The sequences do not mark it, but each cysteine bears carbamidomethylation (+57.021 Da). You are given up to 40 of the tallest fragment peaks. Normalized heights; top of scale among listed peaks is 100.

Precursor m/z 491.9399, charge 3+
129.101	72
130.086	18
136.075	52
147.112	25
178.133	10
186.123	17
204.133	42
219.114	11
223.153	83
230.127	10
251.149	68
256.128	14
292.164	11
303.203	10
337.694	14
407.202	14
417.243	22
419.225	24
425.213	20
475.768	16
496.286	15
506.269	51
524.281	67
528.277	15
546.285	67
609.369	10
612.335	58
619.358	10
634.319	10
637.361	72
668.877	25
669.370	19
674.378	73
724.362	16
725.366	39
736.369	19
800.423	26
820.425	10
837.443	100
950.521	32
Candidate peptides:
- HISSVLYKENVGK | 0.99
Modifications: none | Molecular formula: C66H108N18O20 | Theoretical neutral mass: 1472.7987 Da | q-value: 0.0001 | Protein match: Nebulin (Q9JL90) | Order taken from the database: none
Identified fragments:
129.101	72 [y1-H2O]
130.086	18 [y1-NH3]
136.075	52 [imm Y]
147.112	25 [y1]
178.133	10 [?]
186.123	17 [y2-H2O]
204.133	42 [y2]
219.114	11 [?]
223.153	83 [a2]
230.127	10 [?]
251.149	68 [b2]
256.128	14 [?]
292.164	11 [int YK]
303.203	10 [y3]
337.694	14 [y6^2]
407.202	14 [b4-H2O]
417.243	22 [y4]
419.225	24 [y7^2]
425.213	20 [b4]
475.768	16 [y8^2]
496.286	15 [a5]
506.269	51 [b5-H2O]
524.281	67 [b5]
528.277	15 [y5-H2O]
546.285	67 [y5]
609.369	10 [a6]
612.335	58 [y11^2]
619.358	10 [b6-H2O]
634.319	10 [?]
637.361	72 [b6]
668.877	25 [y12^2]
669.370	19 [?]
674.378	73 [y6]
724.362	16 [?]
725.366	39 [?]
736.369	19 [?]
800.423	26 [b7]
820.425	10 [y7-NH3]
837.443	100 [y7]
950.521	32 [y8]

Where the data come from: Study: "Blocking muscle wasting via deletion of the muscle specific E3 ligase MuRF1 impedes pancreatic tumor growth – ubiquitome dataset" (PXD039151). The sample under study is from Mus musculus. Sample conditions: material: tibialis anterior muscle (pooled); extract: diGly (K-ε-GG) ubiquitin remnant peptide enrichment. Enzyme: trypsin. The instrument was Orbitrap Fusion Lumos, and the fragmentation method was HCD.